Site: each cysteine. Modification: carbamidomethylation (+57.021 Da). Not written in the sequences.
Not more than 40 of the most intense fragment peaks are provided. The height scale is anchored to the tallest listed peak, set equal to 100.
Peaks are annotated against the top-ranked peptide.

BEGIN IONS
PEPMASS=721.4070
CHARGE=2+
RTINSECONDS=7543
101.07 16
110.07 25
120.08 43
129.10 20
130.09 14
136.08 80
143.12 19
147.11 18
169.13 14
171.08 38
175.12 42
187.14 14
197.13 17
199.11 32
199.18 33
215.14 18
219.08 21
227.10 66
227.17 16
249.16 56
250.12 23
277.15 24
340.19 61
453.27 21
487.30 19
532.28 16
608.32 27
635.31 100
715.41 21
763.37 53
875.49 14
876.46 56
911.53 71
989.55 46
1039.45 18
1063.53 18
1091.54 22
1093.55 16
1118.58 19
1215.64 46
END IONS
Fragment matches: 175.12 is y1+; 635.31 is y5+; 763.37 is y6+; 876.46 is y7+; 989.55 is y8+; 1118.58 is y9+; 1215.64 is y10+; 608.32 is y10++; 227.17 is b2+; 453.27 is b4+; 199.18 is a2+; 199.11 is internal-PE-CO; 227.10 is internal-PE; 340.19 is internal-LPE; 101.07 is imm Q; 136.08 is imm Y
Rank 1: LLPELLQPYAER, almost certain, 99%
Modified residues: none; Molecular formula: C67H108N16O19; Calculated mass: 1440.7977 Da; Error: +1.2 ppm; Bond coverage: 7 of 11; Protein: Bifunctional coenzyme A synthase (Coasy, Q9DBL7); Precursor neutral mass: 1440.799 Da; Stretches of unproven order: P8-E11

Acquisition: Derived from Mus musculus. Experimental condition: genotype: wild type. The digesting enzyme was trypsin. The measurements used Q Exactive Plus as the mass spectrometer and HCD for fragmentation.